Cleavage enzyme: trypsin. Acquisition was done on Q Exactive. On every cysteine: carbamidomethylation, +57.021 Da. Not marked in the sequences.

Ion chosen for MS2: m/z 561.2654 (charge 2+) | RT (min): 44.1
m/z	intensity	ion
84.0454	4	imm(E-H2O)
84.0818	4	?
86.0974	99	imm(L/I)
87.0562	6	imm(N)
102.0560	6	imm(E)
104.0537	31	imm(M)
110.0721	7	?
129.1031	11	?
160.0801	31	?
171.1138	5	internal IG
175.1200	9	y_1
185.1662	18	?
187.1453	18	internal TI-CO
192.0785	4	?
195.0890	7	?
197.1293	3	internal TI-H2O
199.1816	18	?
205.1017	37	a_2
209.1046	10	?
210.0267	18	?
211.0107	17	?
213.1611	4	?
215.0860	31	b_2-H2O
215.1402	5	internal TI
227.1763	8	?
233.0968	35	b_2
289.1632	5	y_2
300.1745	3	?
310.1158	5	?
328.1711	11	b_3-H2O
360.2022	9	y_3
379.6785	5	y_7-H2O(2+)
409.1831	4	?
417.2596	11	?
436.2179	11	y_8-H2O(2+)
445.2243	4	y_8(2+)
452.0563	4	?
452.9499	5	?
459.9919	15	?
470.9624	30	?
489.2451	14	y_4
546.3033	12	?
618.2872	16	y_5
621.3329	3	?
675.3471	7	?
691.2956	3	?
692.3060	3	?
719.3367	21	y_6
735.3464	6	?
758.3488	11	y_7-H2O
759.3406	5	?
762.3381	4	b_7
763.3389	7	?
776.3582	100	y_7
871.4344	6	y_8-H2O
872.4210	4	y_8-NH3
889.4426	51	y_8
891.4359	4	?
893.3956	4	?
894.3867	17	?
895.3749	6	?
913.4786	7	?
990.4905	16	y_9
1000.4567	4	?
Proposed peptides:
  MTIGTEEANR [99%]
Modified residues: none
Calculated monoisotopic mass: 1120.5183 Da
Precursor mass error: -1.8 ppm
Intensity explained: 64%
Backbone bonds with an ion: 9 of 9
Measured neutral mass: 1120.516 Da